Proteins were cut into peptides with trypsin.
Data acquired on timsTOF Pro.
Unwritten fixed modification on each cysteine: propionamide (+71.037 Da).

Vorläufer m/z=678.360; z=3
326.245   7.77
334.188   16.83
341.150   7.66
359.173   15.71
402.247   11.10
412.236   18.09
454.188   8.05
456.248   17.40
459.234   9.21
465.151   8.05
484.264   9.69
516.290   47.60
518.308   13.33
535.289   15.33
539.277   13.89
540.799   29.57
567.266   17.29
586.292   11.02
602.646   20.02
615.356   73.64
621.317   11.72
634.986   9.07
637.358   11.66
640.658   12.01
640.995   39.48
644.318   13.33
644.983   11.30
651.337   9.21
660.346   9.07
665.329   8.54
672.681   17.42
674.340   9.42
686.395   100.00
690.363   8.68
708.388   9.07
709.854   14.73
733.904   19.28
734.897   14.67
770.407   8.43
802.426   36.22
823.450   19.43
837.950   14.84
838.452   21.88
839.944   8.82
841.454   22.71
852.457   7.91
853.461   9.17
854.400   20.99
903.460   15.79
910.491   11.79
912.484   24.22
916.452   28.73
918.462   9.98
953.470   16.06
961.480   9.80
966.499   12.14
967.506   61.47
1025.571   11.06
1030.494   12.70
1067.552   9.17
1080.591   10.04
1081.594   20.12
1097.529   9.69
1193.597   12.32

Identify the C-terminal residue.
Arginine, i.e. R.

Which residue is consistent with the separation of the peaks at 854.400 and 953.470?
Subtraction gives 99.070, which matches the residue mass of valine (V) (99.068).

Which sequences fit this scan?
#1 INMAHLCVIGSHAVNGVAR | 0.99

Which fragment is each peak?
| m/z | ion |
|---|---|
| 686.40 | y7 |
| 615.36 | y6 |
| 967.51 | y10 |
| 516.29 | y5 |
| 802.43 | y15++ |
| 540.80 | y11++ |
| 838.45 | y16++ isotope |
| 854.40 | b7 |
| 602.65 | y17+++ |
| 823.45 | y8 |
| 733.90 | y14++ |
| 412.24 | y8++ |
| 672.68 | precursor-NH3+++ |
| 567.27 | b5 |
| 953.47 | b8 |
| 903.46 | y17++ |
| 359.17 | b3 |
| 837.95 | y16++ |
| 709.85 | b13++ |
| 539.28 | a5 |
| 1193.60 | b11-NH3 |
| 640.66 | y18+++ |
| 910.49 | y9 |
| 402.25 | y4 |
| 1080.59 | y11 |
| 484.26 | y10++ |
| 674.34 | b12++ |
| 665.33 | b12-H2O++ |
| 454.19 | int NMAH |